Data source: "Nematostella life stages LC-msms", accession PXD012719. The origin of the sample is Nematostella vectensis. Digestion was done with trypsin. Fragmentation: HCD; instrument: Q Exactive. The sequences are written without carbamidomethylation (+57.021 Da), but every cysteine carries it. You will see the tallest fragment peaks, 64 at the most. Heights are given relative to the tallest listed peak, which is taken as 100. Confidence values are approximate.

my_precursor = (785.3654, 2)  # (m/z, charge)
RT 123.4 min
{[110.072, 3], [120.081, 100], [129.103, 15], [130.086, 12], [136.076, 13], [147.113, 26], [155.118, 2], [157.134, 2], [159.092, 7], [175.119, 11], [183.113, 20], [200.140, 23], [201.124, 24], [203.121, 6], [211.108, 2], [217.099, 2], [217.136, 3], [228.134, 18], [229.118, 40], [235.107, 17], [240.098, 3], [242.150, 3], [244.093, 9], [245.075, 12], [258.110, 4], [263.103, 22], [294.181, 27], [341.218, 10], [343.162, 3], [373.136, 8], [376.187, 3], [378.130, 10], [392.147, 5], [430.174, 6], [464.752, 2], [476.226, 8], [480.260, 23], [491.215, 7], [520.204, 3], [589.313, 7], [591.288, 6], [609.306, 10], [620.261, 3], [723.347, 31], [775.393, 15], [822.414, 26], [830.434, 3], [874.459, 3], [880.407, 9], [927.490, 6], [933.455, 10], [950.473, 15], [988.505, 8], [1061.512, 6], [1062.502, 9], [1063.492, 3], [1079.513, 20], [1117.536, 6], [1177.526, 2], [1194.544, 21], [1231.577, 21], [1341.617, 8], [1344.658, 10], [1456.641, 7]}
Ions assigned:
y1: 147.113
y2: 294.181
y3: 480.260
y4: 609.306
y5: 723.347
y6: 822.414
y7: 950.473
y8: 1079.513
y9: 1194.544
y10: 1341.617
y11: 1456.641
b2: 229.118
b3: 376.187
b4: 491.215
b5: 620.261
y1-H2O: 129.103
y1-NH3: 130.086
y4-H2O: 591.288
y7-NH3: 933.455
y8-H2O: 1061.512
y8-NH3: 1062.502
y9-NH3: 1177.526
b2-H2O: 211.108
a2: 201.124
int(QV-CO): 200.140
int(QV): 228.134
int(DF-CO): 235.107
int(EQ-H2O): 240.098
int(NE): 244.093
int(DE): 245.075
int(EQ): 258.110
int(DF): 263.103
int(VNE): 343.162
int(DEQ): 373.136
int(DFD): 378.130
int(FDE): 392.147
int(NEW): 430.174
int(FDEQ): 520.204
imm F: 120.081
imm W: 159.092
Candidate peptides:
* LDFDEQVNEWFK - 0.99
PTMs: none; Precursor error: +1.0 ppm; Cleavages seen: 11 of 11; Protein: Hsp70-interacting protein N-terminal domain-containing protein (NEMVEDRAFT_v1g79755, A7RFM8); Neutral mass: 1568.716 Da